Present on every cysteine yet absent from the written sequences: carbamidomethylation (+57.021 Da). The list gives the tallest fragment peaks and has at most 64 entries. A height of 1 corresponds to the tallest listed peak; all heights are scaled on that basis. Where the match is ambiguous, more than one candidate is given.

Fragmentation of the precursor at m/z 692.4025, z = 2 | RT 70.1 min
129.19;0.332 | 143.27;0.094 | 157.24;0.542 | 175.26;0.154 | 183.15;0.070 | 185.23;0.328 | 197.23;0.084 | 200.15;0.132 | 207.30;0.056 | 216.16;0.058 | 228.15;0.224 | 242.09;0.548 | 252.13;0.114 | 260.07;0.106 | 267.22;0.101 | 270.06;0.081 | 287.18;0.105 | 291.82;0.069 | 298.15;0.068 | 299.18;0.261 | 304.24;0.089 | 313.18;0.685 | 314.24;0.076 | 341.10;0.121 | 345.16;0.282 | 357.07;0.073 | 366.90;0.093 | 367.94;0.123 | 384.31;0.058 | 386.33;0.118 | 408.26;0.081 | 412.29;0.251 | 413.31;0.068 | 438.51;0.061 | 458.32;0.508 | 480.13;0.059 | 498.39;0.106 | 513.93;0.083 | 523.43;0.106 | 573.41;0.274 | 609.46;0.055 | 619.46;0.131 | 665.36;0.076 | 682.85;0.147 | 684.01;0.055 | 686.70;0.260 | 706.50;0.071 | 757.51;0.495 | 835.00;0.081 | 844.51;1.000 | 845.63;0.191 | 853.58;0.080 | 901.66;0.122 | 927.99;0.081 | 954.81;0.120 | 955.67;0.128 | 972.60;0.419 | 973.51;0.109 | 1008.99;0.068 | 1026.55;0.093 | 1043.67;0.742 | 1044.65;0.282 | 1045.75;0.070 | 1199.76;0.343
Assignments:
- 175.26: y1 +R
- 345.16: y3 +GL
- 458.32: y4 +I
- 573.41: y5 +D
- 757.51: y7 +AL
- 844.51: y8 +S
- 972.60: y9 +Q
- 1043.67: y10 +A
- 1199.76: y12 +GV
- 185.23: b2 +AI
- 242.09: b3 +G
- 412.29: b5 +VA
- 523.43: b6-NH3
- 609.46: b7-H2O
- 157.24: a2
- 313.18: a4
- 384.31: a5
- 413.31: b5 M+1
- 845.63: y8 M+1
- 973.51: y9 M+1
- 1044.65: y10 M+1
Interpretation: AIGVAQSALDIGLR
Match confidence: 0.99
Modified residues: none; Error: +1.6 ppm; Matched intensity: 62%; Backbone bonds with an ion: 10 of 13

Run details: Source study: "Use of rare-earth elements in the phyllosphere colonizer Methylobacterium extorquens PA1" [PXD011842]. Organism of origin: Methylorubrum extorquens PA1. Sample details: strain: PA1; material: bacterial cells. The proteins were cleaved with trypsin. For these measurements the instrument was Orbitrap Fusion and fragmentation was done by HCD. Fragment tolerance: 0.5 m/z.